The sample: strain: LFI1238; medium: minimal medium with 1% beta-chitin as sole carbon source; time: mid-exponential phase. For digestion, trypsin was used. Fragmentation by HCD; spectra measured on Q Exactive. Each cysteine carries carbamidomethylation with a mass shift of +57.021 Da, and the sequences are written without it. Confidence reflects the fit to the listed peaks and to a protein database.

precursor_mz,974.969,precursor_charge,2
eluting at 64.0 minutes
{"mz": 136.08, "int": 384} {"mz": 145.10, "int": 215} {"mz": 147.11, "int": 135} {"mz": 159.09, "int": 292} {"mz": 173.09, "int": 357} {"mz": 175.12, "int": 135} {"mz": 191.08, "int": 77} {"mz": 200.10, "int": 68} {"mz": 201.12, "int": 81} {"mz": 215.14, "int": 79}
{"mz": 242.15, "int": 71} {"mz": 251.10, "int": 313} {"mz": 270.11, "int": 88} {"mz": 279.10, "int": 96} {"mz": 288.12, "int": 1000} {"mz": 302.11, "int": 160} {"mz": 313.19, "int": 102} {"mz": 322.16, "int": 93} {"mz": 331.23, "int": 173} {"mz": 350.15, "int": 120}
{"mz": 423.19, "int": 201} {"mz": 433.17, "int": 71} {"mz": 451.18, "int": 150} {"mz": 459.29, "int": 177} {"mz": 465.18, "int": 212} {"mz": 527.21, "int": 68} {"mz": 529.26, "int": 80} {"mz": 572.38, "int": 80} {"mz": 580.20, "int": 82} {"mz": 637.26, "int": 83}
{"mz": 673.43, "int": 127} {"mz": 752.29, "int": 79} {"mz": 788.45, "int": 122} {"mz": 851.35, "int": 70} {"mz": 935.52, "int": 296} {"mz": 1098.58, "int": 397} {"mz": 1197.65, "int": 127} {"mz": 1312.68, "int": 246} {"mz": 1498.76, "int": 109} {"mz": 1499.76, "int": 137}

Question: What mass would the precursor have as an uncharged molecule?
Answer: 1947.923 Da, from (m/z − 1.00728) × 2.

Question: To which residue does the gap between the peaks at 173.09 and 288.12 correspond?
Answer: Peak-to-peak difference 115.03; matches aspartate (D), residue mass 115.03.

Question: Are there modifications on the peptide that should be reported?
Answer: No, nothing to report.

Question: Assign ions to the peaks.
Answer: 136.08 = imm(Y), 145.10 = a2, 147.11 = y1, 159.09 = imm(W), 173.09 = b2, 200.10 = int QA, 215.14 = int TL, 242.15 = int LQ, 251.10 = int DY-CO, 270.11 = b3-H2O, 279.10 = int DY, 288.12 = b3, 302.11 = int WD, 313.19 = int LQA, 322.16 = int YW-CO, 331.23 = y3, 350.15 = int YW, 423.19 = a4, 433.17 = b4-H2O, 451.18 = b4, 459.29 = y4, 465.18 = int DYW, 527.21 = int YFDT, 572.38 = y5, 580.20 = int DYWD, 637.26 = b5, 673.43 = y6, 752.29 = b6, 788.45 = y7, 851.35 = b7, 935.52 = y8, 1098.58 = y9, 1197.65 = y10, 1312.68 = y11, 1498.76 = y12, 1499.76 = y12 13C

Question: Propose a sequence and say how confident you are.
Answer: {"TADYWDVYFDTLQAIK": "near certain"}

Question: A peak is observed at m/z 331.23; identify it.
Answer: Identity of m/z 331.23: y3 - the last 3 residues (AIK), charge 1+.

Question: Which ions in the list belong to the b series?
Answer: b2, b3, b4, b5, b6 and b7.

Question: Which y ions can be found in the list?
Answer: y1, y3, y4, y5, y6, y7, y8, y9, y10, y11 and y12.